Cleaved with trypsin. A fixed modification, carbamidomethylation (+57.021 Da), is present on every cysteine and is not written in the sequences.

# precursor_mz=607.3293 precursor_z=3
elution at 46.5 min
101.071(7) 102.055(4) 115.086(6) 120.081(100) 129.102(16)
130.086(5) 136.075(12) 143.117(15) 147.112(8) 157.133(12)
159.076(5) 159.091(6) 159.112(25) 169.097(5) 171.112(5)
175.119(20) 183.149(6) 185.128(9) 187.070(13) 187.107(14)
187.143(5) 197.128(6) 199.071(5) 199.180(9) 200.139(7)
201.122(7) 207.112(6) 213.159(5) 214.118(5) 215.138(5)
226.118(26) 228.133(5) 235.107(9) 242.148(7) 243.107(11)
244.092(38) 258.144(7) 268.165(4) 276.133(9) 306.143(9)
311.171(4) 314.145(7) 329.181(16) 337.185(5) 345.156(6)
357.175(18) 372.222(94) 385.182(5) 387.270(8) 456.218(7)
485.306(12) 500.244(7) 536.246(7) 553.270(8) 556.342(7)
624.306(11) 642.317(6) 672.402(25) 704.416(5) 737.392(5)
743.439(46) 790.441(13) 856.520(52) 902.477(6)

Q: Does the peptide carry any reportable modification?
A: Negative.

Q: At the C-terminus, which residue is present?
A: K = lysine.

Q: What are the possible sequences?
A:
- SVNQAAAIFQSFAIPQK | 99%

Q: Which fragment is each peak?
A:
120.081,immonium F
372.222,y3
159.112,a2
129.102,y1-H2O
187.107,b2
790.441,y7
485.306,y4
624.306,b7-H2O
306.143,int. SFA
147.112,y1
553.270,b6-H2O
101.071,immonium Q
258.144,y2-NH3
314.145,int. NQA
500.244,b5
556.342,y5
642.317,b7
902.477,b9
130.086,y1-NH3
737.392,b8-H2O
385.182,int. NQAA
214.118,int. AAA
169.097,b2-H2O

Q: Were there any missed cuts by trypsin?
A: Zero.

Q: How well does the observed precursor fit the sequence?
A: Compared with the calculated m/z (607.3282), the error amounts to +1.8 ppm.

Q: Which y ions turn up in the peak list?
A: y1, y3, y4, y5 and y7.

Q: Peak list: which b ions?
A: b2, b5, b7 and b9.